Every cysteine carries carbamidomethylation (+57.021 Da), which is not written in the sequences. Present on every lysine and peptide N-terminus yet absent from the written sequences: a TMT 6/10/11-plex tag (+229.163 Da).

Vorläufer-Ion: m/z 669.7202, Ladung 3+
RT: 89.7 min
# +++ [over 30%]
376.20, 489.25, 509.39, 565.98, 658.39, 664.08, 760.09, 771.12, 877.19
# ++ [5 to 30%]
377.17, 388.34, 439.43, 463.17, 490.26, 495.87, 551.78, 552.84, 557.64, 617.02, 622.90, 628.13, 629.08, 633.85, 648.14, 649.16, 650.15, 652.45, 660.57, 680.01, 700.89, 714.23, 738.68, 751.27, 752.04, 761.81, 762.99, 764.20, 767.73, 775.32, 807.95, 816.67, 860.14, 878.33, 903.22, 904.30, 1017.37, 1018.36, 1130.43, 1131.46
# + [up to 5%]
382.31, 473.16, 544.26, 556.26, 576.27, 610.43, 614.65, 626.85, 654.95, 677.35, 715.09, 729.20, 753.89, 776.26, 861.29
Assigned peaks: {"565.98": "b8(2+)", "760.09": "b11(2+)", "376.20": "y1", "509.39": "b7(2+)", "877.19": "y5", "489.25": "y2", "816.67": "b12(2+)", "680.01": "b10(2+)", "762.99": "y4", "649.16": "y3", "878.33": "y5 M+1", "552.84": "y7(2+)", "775.32": "b5", "377.17": "y1 M+1", "628.13": "b4", "1017.37": "b7", "903.22": "b6", "495.87": "y6(2+)", "490.26": "y2 M+1", "650.15": "y3 M+1", "617.02": "y8(2+)", "622.90": "b9(2+)", "1130.43": "b8", "1018.36": "b7 M+1", "629.08": "b4 M+1", "776.26": "b5 M+1"}
Best candidate: ALTLFQNINNCLK [99%]
PTMs: only the fixed ones
Calculated mass: 2006.1389 Da
Precursor mass error: -0.0 ppm
Matched intensity: 57%
Bond coverage: 9 of 12
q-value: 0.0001
Neutral mass: 2006.139 Da

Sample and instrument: Sample origin: Mus musculus. The enzyme used for digestion was trypsin. The technique used to fragment the peptides was CID. The fragment scans are low resolution (about ±0.5 m/z).